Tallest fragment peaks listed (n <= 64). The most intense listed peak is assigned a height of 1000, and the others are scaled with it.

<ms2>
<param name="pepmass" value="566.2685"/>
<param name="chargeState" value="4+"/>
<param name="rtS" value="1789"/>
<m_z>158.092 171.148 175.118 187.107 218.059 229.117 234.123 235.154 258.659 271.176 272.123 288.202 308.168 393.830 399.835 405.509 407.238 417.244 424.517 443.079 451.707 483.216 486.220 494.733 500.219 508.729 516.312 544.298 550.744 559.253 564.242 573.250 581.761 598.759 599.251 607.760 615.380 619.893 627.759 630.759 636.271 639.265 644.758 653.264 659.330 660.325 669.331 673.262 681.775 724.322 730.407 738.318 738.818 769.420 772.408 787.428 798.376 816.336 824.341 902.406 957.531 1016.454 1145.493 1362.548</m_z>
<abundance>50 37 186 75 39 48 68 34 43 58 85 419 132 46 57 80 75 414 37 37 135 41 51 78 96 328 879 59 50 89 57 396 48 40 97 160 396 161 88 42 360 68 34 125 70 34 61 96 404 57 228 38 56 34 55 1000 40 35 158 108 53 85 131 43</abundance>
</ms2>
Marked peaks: 175.118 -> y1 +R; 288.202 -> y2 +I; 417.244 -> y3 +E; 516.312 -> y4 +V; 258.659 -> y4^2+; 615.380 -> y5 +V; 730.407 -> y6 +D; 787.428 -> y7 +G; 957.531 -> y9 +GI; 308.168 -> b2 +[+57.0215]-LH; 407.238 -> b3 +V; 544.298 -> b4 +H; 659.330 -> b5 +D; 902.406 -> b7 +EN; 451.707 -> b7^2+; 1016.454 -> b8 +N; 508.729 -> b8^2+; 1145.493 -> b9 +E; 573.250 -> b9^2+; 653.264 -> b10^2+ +C[+57.0215]; 1362.548 -> b11 +G; 681.775 -> b11^2+; 738.318 -> b12^2+ +I; 824.341 -> b14^2+ +GD; 158.092 -> y1-17; 271.176 -> y2-17; 769.420 -> y7-18; 500.219 -> b8-17^2+; 564.242 -> b9-18^2+; 644.758 -> b10-17^2+; 673.262 -> b11-17^2+; 218.059 -> internal-C[+57.0215]G; 229.117 -> internal-VE; 272.123 -> internal-GDV; 738.818 -> b12^2+ 13C
Proposed peptide: [+57.0215]-LHVHDENNEC[+57.0215]GIGDVVEIR
Certainty: weak, 40%
Other contenders: LH[+57.0215]VHDENNEC[+57.0215]GIGDVVEIR [very weak, 30%]; none of these [very weak, 30%]

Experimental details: The sample: method: data-dependent acquisition. The enzyme used for digestion was trypsin. The experiment used HCD for fragmentation.